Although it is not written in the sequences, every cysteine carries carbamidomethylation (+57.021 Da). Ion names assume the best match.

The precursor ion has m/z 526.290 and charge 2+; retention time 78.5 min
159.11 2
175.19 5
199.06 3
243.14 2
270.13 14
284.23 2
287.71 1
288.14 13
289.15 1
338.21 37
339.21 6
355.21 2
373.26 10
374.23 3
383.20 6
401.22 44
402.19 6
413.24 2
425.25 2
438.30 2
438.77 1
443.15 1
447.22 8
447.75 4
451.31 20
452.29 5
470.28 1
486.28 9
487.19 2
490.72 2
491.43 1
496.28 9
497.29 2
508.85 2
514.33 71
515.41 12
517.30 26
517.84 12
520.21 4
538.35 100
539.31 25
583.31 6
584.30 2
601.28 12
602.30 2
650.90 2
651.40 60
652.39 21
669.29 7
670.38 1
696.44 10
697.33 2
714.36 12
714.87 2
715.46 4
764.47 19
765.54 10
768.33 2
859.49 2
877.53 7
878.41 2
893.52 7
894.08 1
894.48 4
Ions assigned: y1 +R at 175.19 | y2 +Y at 338.21 | y3 +L at 451.31 | y4 +S at 538.35 | y5 +L at 651.40 | y6 +I at 764.47 | y7 +E at 893.52 | y7++ at 447.22 | b2 +AS at 159.11 | b3 +E at 288.14 | b4 +I at 401.22 | b5 +L at 514.33 | b6 +S at 601.28 | b7 +L at 714.36 | b8 +Y at 877.53 | y4-H2O at 520.21 | b3-H2O at 270.13 | b4-H2O at 383.20 | b5-H2O at 496.28 | b6-H2O at 583.31 | b7-H2O at 696.44 | a4 at 373.26 | a5 at 486.28 | parent-H2O++ at 517.30 | b4 isotope at 402.19 | y3 isotope at 452.29 | b5 isotope at 515.41 | y4 isotope at 539.31 | b6-H2O isotope at 584.30 | b6 isotope at 602.30 | y5 isotope at 652.39 | b7-H2O isotope at 697.33 | y6 isotope at 765.54 | b8 isotope at 878.41
Putative IDs:
1. ASEILSLYR | 0.99
Mods: none; Calculated monoisotopic mass: 1050.5710 Da; Intensity explained: 88%; Backbone bonds with an ion: 7 of 8; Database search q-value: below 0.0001; Source protein: Uncharacterized protein (AB1Y20_003908, A0AB34J558); Position in protein: 500-508; Protein's organism: Prymnesium parvum; Precursor neutral mass: 1050.565 Da; Order not shown by the fragments: A1-S2

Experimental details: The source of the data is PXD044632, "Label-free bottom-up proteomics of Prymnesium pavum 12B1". The sample was prepared from Prymnesium parvum. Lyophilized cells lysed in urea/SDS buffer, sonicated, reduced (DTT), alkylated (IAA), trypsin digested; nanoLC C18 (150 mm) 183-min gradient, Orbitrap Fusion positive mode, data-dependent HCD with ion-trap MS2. Proteolytic enzyme: trypsin. Spectra were recorded on Orbitrap Fusion using CID fragmentation. The fragment scans are low resolution (about ±0.5 m/z).